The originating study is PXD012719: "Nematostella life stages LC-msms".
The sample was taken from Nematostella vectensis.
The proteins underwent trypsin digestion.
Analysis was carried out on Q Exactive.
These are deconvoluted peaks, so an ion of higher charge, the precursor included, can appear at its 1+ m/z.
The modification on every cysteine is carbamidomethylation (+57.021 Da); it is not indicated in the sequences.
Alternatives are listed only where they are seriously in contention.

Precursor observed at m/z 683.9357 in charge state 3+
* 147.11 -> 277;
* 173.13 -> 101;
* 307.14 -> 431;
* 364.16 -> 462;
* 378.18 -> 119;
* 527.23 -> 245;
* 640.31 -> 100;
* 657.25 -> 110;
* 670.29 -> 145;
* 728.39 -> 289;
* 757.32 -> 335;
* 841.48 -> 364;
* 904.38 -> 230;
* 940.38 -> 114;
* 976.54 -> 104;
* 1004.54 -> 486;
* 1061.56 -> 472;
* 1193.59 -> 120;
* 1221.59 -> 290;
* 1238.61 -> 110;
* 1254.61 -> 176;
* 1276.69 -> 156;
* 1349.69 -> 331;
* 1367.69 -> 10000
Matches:
1. HMCDLGGGTGCFSYEACK (prob. 0.90)
Modified residues: only the fixed ones
Cleavages seen: 7 of 17
Protein match: Acetylserotonin O-methyltransferase (NEMVEDRAFT_v1g191334, A7SMH0)
Species: Nematostella vectensis
Assigned peaks: y1 at 147.11 | y2 at 307.14 | y3 at 378.18 | b5 at 657.25 | y5 at 670.29 | y6 at 757.32 | y7 at 904.38